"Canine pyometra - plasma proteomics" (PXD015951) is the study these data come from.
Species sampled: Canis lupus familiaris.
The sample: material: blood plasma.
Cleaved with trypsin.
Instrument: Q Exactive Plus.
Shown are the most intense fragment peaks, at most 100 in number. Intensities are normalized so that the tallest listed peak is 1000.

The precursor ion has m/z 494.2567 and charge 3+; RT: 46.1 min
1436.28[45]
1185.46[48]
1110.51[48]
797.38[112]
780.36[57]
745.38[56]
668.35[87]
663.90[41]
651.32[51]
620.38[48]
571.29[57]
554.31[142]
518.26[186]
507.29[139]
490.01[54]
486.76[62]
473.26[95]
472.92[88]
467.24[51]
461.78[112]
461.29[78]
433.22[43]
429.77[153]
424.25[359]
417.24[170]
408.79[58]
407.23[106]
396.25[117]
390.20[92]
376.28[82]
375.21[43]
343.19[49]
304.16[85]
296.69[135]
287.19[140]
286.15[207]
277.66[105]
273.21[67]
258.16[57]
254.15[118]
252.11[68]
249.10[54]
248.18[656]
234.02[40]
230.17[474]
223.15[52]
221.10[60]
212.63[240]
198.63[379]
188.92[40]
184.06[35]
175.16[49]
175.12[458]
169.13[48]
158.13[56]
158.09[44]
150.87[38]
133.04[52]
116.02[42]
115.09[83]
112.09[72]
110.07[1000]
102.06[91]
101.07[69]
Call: (tmt)-GHM(ox)LENHIER
Reliability: almost certain
Chemical formula: C59[13C]4H102N19[15N]O19S | Precursor error: +1.8 ppm | Matched intensity: 56% | Cleavages seen: 9 of 9 | Protein match: Inter-alpha-trypsin inhibitor heavy chain H1 (ITIH1, A0A8I3Q1V1) | Location: 554-563 | Species: Canis lupus | Order not shown by the fragments: none
Annotated peaks: 102.06 (E immonium), 110.07 (H immonium), 112.09 (R-NH3 immonium), 158.09 (y1-NH3), 175.12 (y1), 212.63 (b2^2), 230.17 (cleaved tag), 252.11 (int. NH), 277.66 (y4^2), 286.15 (b3^2), 287.19 (b1), 304.16 (y2), 396.25 (a2), 417.24 (y3), 424.25 (b2), 472.92 (precursor-CH4SO^3), 473.26 (precursor-CH4SO^3 iso1), 507.29 (b3-CH4SO), 554.31 (y4), 571.29 (b3), 620.38 (b4-CH4SO), 651.32 (y5-NH3), 668.35 (y5), 780.36 (y6-NH3), 797.38 (y6)